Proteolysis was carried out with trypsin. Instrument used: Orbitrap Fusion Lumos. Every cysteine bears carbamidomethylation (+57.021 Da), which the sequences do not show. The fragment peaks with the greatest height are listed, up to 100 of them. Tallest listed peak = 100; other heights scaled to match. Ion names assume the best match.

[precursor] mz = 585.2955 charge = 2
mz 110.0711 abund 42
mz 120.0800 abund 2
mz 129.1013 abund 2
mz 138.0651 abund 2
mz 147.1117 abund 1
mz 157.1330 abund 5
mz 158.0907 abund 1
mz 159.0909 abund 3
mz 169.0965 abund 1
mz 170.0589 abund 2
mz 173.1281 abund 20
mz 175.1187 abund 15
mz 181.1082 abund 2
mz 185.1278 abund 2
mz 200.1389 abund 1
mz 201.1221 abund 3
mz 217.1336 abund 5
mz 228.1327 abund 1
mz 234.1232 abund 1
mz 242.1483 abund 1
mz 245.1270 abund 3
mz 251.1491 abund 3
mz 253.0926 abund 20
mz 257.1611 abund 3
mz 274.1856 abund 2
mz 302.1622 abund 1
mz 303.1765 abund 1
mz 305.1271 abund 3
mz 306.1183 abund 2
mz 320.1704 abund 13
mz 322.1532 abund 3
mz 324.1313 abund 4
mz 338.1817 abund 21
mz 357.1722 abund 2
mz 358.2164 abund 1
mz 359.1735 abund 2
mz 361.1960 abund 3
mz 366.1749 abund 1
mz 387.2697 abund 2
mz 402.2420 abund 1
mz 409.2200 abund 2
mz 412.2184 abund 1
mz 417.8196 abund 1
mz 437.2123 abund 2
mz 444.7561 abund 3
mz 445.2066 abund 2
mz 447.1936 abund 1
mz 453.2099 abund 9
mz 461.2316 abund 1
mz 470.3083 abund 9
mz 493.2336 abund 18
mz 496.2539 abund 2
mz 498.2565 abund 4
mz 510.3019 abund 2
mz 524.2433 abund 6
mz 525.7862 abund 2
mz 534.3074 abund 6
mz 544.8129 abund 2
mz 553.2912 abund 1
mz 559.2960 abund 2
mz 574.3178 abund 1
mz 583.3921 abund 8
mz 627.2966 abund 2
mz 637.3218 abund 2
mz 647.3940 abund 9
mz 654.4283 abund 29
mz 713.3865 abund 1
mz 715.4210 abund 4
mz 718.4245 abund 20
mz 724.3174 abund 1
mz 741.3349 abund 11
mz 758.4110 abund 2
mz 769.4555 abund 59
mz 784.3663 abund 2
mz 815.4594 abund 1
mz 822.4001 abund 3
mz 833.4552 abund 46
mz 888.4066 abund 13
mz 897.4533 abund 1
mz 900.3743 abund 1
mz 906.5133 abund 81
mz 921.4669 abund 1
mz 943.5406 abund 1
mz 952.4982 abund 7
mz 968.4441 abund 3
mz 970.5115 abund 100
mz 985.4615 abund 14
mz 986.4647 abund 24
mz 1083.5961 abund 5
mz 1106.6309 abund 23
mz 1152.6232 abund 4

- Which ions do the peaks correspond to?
  imm(H): 110.0711
y7²⁺: 493.2336
y1: 175.1187
y7: 985.4615
y6: 888.4066
y5: 741.3349
a2: 157.1330
y3: 498.2565
y2: 361.1960
imm(W): 159.0909
b2: 185.1278
y4: 627.2966
imm(F): 120.0800
y1-NH3: 158.0907
y5-NH3: 724.3174

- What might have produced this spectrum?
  {"LAPFNEHWR": "near certain"}

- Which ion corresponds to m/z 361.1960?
  At m/z 361.1960 the ion is y2, which denotes the last 2 residues (WR), charge 1+.

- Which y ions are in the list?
  y1, y2, y3, y4, y5, y6 and y7.

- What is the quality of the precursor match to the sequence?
  With a calculated m/z of 585.2962, the error comes to -1.1 ppm.